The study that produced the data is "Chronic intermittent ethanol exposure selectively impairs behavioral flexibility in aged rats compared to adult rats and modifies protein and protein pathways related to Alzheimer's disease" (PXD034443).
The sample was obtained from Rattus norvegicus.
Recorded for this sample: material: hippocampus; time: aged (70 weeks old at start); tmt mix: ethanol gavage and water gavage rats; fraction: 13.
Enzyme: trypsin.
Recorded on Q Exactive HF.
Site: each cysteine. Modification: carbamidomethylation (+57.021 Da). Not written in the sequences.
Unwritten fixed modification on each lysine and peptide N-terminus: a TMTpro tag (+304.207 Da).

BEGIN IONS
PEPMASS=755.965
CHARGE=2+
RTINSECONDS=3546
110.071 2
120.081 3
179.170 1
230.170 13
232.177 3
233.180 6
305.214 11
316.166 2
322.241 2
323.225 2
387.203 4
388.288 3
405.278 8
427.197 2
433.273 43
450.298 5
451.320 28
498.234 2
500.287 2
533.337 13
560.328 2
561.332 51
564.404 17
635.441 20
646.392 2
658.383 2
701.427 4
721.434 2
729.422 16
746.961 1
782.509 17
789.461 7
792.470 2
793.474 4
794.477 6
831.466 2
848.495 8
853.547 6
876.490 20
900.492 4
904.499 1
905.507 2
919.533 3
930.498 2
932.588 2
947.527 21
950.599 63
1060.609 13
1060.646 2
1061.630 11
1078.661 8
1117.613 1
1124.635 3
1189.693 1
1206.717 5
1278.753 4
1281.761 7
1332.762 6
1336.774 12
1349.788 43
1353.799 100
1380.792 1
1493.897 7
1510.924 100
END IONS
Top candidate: QQPAFALK
How sure: 0.99
Mods: only the fixed ones
Cleavages seen: 7 of 7
Measured neutral mass: 1509.915 Da
Order taken from the database: none
Annotated peaks: precursor 1510.92; y6 950.60; b2 561.33; b1 433.27; y1 451.32; b6 947.53; b5 876.49; y3 635.44; y2 564.40; y4 782.51; b4 729.42; a2 533.34; b7 1060.61; y7-NH3 1061.63; tag ion 305.21; a1 405.28; a5 848.50; y7 1078.66; y5 853.55; a4 701.43; internal PAFA 387.20; F immonium 120.08; a6 919.53; internal PAFAL 500.29; b3 658.38; internal PAF 316.17; b6-NH3 930.50; precursor-H2O^2+ 746.96